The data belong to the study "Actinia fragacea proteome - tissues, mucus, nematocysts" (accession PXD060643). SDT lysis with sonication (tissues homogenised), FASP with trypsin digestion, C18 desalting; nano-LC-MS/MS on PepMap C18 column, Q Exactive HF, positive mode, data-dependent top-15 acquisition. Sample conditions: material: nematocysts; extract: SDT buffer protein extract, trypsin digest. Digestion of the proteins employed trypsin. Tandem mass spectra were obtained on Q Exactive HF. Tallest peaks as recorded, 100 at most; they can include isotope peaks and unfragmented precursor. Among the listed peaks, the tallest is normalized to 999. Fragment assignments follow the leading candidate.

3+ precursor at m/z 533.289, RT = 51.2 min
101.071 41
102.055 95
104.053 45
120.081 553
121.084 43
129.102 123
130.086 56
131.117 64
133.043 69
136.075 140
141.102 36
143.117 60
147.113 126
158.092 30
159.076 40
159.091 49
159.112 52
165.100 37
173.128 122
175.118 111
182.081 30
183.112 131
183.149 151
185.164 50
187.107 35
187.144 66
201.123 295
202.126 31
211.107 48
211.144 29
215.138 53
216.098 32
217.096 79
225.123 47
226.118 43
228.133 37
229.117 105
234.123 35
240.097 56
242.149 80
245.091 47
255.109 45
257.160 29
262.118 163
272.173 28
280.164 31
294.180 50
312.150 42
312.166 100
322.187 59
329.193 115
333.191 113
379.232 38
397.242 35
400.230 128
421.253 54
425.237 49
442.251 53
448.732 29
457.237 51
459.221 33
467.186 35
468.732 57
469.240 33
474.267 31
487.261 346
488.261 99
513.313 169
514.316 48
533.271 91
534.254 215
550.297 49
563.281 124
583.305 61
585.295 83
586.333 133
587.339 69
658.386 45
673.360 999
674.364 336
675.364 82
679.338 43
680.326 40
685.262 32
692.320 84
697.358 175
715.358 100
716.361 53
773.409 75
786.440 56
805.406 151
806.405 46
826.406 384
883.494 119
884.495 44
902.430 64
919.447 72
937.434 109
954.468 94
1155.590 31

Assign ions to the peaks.
mz,ion
102.055,a1
158.092,y1-NH3
165.100,y3++
175.118,y1
201.123,a2
202.126,a2 M+1
211.107,b2-H2O
226.118,internal APG
229.117,b2
312.150,b3-H2O
312.166,y3-NH3
329.193,y3
397.242,internal PISV
400.230,y4
425.237,b4-H2O
442.251,y9++
487.261,y5
488.261,y5 M+1
583.305,b6-H2O
586.333,y6
587.339,y6 M+1
673.360,y7
674.364,y7 M+1
675.364,y7 M+2
697.358,b7-H2O
715.358,b7
716.361,b7 M+1
786.440,y8
883.494,y9
884.495,y9 M+1
1155.590,y12

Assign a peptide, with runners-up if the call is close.
#1 EVTLGTNPISVSAPGR, 0.99

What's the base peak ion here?
m/z 673.360 represents y7, namely the last 7 residues (SVSAPGR), charge 1+.

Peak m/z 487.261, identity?
m/z 487.261 is labelled y5, which refers to the last 5 residues (SAPGR), charge 1+.